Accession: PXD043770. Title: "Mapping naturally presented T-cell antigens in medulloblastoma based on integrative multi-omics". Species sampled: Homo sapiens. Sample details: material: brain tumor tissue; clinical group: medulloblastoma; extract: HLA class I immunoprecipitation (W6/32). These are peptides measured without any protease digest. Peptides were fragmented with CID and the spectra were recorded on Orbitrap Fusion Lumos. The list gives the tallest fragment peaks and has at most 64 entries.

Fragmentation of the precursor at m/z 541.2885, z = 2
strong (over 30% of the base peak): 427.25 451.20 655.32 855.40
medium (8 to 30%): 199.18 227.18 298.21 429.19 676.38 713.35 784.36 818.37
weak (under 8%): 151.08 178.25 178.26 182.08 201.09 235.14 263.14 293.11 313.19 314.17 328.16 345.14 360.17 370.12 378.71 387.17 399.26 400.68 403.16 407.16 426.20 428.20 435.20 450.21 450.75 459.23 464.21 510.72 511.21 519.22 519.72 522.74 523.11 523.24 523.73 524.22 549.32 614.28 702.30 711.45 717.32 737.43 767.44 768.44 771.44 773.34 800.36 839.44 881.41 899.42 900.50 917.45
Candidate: IIAEPGRYY
Match probability: 99%
PTMs: none
Elemental formula: C51H76N12O14
Calculated mass: 1080.5604 Da
Error: +1.9 ppm
Explained intensity: 59%
Bonds covered: 5 of 8
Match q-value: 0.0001
Taxon: Homo sapiens
Observed mass: 1080.562 Da
Order not fixed by the main ion series: P5-R7
Annotation: 182.08 y1 | 199.18 a2 | 201.09 int. AE | 227.18 b2 | 298.21 b3 | 314.17 int. IAE | 328.16 y5++ | 345.14 y2 | 399.26 a4 | 427.25 b4 | 428.20 y7++ | 450.75 b8++ | 655.32 y5 | 737.43 b7 | 784.36 y6 | 855.40 y7 | 900.50 b8